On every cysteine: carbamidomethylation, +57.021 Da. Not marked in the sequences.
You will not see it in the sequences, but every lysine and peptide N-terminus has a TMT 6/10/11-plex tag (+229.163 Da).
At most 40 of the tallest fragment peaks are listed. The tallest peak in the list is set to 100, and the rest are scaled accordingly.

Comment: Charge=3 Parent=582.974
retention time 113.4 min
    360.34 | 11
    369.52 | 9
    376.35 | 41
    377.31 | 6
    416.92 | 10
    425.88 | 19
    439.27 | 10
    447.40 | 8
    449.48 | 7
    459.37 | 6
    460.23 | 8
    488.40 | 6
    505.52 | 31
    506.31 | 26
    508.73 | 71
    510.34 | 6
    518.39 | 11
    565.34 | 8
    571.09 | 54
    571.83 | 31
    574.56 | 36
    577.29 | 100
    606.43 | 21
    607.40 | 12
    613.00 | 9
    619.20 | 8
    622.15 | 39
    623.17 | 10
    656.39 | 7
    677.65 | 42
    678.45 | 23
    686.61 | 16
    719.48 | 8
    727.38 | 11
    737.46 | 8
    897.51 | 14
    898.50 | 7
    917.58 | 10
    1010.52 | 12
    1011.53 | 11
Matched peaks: 376.35 = y(1)+ | 505.52 = y(2)+ | 606.43 = y(3)+ | 737.46 = y(4)+ | 369.52 = y(4)++ | 425.88 = y(5)++ | 377.31 = b(1)+ | 897.51 = b(6)+ | 449.48 = b(6)++ | 1010.52 = b(7)+ | 571.09 = b(8)++ | 622.15 = b(9)++ | 686.61 = b(10)++ | 488.40 = y(2)-NH3+ | 719.48 = y(4)-H2O+ | 416.92 = y(5)-H2O++ | 613.00 = b(9)-H2O++ | 577.29 = parent-H2O+++ | 898.50 = b(6)+ 13C
Proposed sequence: FSDNGFLMTEK - 99%
Elemental formula: C73[13C]8H125N15[15N]2O23S
Bond coverage: 6 of 10
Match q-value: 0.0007
Taxon: Homo sapiens
Measured neutral mass: 1745.900 Da

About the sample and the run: Taxon: Homo sapiens. The digesting enzyme was trypsin. Setup: Orbitrap Fusion Lumos, CID. Fragment tolerance: 0.5 m/z.